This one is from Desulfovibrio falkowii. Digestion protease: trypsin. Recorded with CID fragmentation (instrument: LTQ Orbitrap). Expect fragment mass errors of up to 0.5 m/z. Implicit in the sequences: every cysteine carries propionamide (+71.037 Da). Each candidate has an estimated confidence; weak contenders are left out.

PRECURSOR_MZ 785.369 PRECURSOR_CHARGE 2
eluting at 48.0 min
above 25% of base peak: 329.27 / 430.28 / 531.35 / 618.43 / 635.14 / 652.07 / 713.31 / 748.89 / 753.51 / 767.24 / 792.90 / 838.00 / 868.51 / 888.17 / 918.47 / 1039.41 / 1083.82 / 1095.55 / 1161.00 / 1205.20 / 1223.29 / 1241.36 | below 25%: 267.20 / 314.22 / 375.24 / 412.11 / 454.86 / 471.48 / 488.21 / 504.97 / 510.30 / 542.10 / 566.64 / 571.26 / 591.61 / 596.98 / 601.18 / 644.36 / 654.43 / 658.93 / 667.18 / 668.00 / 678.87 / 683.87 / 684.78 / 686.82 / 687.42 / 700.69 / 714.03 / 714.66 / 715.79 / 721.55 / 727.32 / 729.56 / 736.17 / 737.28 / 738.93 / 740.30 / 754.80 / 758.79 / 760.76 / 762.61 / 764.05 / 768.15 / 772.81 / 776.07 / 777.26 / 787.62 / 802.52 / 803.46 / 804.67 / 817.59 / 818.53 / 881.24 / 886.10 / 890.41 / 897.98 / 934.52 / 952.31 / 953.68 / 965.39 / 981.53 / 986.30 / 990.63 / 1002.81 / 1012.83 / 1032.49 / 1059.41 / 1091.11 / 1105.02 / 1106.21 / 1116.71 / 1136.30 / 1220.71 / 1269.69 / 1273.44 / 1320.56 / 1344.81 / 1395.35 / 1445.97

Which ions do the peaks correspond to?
{"1241.36": "b(13)", "635.14": "y(12)++", "531.35": "y(5)", "430.28": "y(4)", "1095.55": "y(11)", "329.27": "y(3)", "1039.41": "b(11)", "618.43": "y(6)", "868.51": "y(8)", "952.31": "b(10)", "981.53": "y(9)", "571.26": "b(7)-H2O", "678.87": "y(13)++", "1320.56": "b(14)-H2O", "412.11": "y(4)-H2O", "934.52": "b(10)-H2O", "1269.69": "y(12)"}

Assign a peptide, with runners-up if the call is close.
GGVSCGGLSYSTTPGR
Probability: 0.99

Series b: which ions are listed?
b10, b11 and b13.